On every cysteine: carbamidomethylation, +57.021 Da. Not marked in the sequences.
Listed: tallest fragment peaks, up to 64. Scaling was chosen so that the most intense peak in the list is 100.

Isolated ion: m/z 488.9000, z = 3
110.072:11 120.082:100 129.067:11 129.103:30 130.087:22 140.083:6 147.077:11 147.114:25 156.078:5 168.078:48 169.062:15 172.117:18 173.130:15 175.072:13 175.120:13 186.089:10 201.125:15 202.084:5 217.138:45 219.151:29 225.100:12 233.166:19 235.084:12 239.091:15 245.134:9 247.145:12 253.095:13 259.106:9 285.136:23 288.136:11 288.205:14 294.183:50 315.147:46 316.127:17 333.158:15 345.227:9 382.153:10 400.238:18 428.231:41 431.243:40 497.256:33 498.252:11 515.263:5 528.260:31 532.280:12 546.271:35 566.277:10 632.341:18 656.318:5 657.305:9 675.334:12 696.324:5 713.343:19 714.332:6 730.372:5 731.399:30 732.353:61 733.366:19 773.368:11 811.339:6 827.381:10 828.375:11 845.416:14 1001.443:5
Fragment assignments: 110.072 (H immonium); 120.082 (F immonium); 129.103 (y1-H2O); 130.087 (y1-NH3); 147.077 (int SS-CO); 147.114 (y1); 168.078 (b2-H2O); 169.062 (b2-NH3); 173.130 (int LS-CO); 175.072 (int SS); 186.089 (b2); 201.125 (int LS); 202.084 (int SN); 225.100 (int N(+0.98)H-CO); 253.095 (int N(+0.98)H); 259.106 (int SNG); 285.136 (int HF); 294.183 (y2); 315.147 (b3-H2O); 333.158 (b3); 428.231 (b4-H2O); 431.243 (y3); 515.263 (b5-H2O); 528.260 (y4-H2O); 546.271 (y4); 657.305 (y5-NH3); 714.332 (y6-NH3); 773.368 (b8-H2O); 828.375 (y7-NH3); 1001.443 (y9-H2O)
Putative IDs: {"QGFLSSNGQN(+0.98)HFK": "80%", "QGFLSSN(+0.98)GQNHFK": "5%"}
The site of the modification is ambiguous.
Source protein: Adhesion G protein-coupled receptor E1 (ADGRE1, Q14246)
Protein positions: 60-72
Observed mass: 1463.678 Da

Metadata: The sample under study is from Homo sapiens. The protease here was trypsin. The method of fragmentation was HCD.